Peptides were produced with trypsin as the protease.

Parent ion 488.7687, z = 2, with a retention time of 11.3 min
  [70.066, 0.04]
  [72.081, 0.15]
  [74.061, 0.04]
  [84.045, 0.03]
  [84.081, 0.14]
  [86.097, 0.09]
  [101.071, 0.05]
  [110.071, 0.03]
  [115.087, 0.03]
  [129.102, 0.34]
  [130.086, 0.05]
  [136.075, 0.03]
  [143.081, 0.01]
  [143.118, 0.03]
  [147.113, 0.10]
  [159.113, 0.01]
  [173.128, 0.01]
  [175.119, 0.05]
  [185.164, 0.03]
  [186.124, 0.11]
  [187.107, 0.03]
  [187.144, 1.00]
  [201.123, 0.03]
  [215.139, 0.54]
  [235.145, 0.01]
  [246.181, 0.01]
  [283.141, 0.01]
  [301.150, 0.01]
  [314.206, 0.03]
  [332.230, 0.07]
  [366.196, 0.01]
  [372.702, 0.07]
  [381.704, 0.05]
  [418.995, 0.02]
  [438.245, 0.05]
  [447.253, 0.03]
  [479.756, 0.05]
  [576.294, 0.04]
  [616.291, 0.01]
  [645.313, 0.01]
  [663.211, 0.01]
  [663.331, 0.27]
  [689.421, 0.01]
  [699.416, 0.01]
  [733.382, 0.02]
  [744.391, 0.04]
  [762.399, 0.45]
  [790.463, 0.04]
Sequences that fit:
1. TLVSEDGKK | 99%
Mods: none; Elemental formula: C41H73N11O16; Calculated monoisotopic mass: 975.5237 Da; Precursor neutral mass: 975.523 Da; Residues the ladder does not order: G7-K8
Peaks accounted for: {"72.081": "Imm-V", "74.061": "a1", "84.045": "Imm-E-H2O", "84.081": "Imm-K-NH3", "86.097": "Imm-L/I", "129.102": "y1-H2O", "130.086": "y1-NH3", "147.113": "y1", "159.113": "internal-VS-CO", "186.124": "internal-GK", "187.107": "internal-VS", "187.144": "a2", "215.139": "b2", "301.150": "internal-DGK", "314.206": "b3", "332.230": "y3", "372.702": "y7-H2O^2", "381.704": "y7^2", "438.245": "y8^2", "447.253": "y4", "479.756": "parent-H2O^2", "576.294": "y5", "645.313": "b6", "663.331": "y6", "744.391": "y7-H2O", "762.399": "y7"}